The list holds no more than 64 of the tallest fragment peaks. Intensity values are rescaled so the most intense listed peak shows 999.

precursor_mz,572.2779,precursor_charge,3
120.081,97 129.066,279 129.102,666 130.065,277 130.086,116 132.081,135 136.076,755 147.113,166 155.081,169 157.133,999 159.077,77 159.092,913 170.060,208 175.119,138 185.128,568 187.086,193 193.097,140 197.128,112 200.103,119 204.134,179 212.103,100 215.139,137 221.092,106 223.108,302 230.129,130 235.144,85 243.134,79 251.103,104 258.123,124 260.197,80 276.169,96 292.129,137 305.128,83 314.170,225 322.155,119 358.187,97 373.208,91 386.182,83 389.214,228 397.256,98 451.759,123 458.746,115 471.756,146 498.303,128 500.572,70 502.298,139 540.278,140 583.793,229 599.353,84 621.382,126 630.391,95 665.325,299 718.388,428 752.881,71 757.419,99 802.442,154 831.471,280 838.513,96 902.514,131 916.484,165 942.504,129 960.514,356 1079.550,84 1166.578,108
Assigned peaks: 147.113 is y1 +K, 204.134 is y2 +G, 389.214 is y4 +GQ, 502.298 is y5 +I, 630.391 is y6 +K, 802.442 is y8 +GD, 916.484 is y9 +N, 458.746 is y9(2+), 1079.550 is y10 +Y, 540.278 is y10(2+), 1166.578 is y11 +S, 583.793 is y11(2+), 665.325 is y12(2+) +Y, 129.066 is b2 +AG, 200.103 is b3 +A, 386.182 is b4 +W, 129.102 is y1-H2O, 130.086 is y1-NH3, 358.187 is a4, 136.076 is immonium Y, 159.092 is immonium W
Candidates:
- AGAWYSYNGDKIGQGK - 0.99
Elemental formula: C77H111N21O24; Precursor mass error: +0.5 ppm; Matched intensity: 41%; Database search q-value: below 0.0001; Observed mass: 1713.812 Da; Order not fixed by the main ion series: A1-G2, G9-D10, G13-Q14
Apparently also in the isolation window: AIELGYTHLK/2 at m/z 572.82, with 185.128 is b2, 260.197 is y2, 314.170 is b3, 397.256 is y3, 498.303 is y4, 718.388 is y6, 831.471 is y7, 960.514 is y8

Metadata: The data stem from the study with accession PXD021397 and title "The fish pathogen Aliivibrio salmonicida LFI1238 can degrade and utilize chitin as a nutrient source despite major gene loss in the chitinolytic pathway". The sample was prepared from Aliivibrio salmonicida LFI1238. Sample details: strain: LFI1238; medium: minimal medium with 1% beta-chitin as sole carbon source; time: mid-exponential phase. Protease used: trypsin. The measurements used Q Exactive as the mass spectrometer and HCD for fragmentation.